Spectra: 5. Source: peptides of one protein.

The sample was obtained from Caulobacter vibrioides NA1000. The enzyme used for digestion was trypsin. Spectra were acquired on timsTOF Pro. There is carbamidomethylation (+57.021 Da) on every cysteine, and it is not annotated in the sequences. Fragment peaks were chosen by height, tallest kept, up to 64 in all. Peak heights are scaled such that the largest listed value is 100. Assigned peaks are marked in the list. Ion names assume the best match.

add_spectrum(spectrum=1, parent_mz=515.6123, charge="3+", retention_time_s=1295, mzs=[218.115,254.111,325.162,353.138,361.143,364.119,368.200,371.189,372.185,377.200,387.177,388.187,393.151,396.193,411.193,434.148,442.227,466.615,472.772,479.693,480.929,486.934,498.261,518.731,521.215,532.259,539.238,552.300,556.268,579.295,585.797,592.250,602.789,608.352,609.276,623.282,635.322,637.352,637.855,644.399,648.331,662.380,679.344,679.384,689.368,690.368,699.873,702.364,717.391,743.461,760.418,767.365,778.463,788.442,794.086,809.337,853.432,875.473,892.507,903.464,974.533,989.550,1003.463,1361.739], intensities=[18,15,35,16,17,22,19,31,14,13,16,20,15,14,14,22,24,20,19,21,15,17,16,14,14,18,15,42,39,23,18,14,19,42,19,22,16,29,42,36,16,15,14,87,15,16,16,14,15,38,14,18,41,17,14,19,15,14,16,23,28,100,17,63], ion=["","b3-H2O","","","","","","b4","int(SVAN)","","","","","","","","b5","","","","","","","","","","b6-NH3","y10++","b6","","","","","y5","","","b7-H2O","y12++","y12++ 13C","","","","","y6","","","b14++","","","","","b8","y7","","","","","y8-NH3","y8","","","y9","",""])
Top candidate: SPSVANPNVAFRTGK
How sure: 0.98

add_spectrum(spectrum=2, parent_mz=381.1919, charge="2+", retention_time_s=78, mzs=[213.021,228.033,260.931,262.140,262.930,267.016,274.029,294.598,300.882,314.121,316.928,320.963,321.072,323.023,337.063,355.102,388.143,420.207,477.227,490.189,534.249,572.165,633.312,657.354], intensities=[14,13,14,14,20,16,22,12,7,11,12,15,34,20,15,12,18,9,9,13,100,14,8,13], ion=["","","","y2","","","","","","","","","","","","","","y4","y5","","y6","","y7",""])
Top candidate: GAVGGASDK
How sure: 0.99

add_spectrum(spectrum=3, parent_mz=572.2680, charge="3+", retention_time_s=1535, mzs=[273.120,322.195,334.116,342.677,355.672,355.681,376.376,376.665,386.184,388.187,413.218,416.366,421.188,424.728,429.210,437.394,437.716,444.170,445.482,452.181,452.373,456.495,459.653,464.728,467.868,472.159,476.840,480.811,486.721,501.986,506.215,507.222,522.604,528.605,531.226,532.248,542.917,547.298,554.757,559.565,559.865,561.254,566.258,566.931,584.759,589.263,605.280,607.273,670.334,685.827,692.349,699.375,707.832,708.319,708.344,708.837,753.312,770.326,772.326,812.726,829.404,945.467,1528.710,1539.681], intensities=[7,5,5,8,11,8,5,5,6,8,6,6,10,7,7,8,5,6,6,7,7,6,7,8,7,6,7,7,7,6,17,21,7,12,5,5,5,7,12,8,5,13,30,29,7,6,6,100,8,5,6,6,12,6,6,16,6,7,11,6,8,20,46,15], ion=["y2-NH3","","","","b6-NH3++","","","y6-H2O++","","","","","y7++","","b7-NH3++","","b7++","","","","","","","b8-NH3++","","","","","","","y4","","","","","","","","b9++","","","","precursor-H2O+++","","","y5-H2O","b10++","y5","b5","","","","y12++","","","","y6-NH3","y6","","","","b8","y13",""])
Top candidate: WNNRVGFAYTDTDR
How sure: 0.99

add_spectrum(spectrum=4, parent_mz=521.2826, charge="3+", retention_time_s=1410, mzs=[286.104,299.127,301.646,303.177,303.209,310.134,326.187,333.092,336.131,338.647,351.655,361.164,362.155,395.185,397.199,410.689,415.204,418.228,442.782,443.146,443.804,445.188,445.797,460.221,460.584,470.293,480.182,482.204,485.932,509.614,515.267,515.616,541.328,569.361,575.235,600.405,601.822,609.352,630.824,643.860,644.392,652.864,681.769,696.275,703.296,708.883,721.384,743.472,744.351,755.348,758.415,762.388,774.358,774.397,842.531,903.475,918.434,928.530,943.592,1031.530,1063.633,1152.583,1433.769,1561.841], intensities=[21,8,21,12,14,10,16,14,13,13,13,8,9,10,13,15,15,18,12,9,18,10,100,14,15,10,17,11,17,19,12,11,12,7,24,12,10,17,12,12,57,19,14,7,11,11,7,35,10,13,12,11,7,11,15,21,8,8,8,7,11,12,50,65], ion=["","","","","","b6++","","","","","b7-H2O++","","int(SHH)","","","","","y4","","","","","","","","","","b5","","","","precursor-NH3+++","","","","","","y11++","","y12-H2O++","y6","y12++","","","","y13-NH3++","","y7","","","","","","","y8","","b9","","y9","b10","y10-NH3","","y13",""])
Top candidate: GAESHHTVVLIDGVK
How sure: 0.99

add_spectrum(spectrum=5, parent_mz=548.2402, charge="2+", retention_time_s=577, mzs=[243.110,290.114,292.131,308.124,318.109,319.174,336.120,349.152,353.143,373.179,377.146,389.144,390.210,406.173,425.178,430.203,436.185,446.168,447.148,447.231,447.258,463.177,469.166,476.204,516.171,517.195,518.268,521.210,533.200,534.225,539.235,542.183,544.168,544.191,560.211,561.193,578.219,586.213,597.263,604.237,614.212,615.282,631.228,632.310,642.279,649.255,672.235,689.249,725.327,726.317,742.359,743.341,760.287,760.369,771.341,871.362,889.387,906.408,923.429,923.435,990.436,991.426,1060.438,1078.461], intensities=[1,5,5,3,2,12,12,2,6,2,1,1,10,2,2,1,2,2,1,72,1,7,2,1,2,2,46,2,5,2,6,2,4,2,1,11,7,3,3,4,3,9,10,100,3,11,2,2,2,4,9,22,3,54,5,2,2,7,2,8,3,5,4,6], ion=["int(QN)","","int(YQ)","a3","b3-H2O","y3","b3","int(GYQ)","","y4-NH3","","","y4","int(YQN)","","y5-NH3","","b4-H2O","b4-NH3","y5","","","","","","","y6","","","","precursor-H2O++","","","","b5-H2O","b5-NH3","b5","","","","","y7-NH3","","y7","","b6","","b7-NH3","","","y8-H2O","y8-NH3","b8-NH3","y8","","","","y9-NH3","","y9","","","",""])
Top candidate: DGYQNAGASGR
How sure: 0.99

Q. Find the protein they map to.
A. Vitamin B12 receptor (CCNA_01826, A0A0H3C7I0).

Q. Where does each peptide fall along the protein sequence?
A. GAESHHTVVLIDGVK (106-120), GAVGGASDK (193-201), DGYQNAGASGR (226-236), WNNRVGFAYTDTDR (291-304), SPSVANPNVAFRTGK (356-370).

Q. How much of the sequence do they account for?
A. The coverage comes to 64 of 650 residues, or 10%.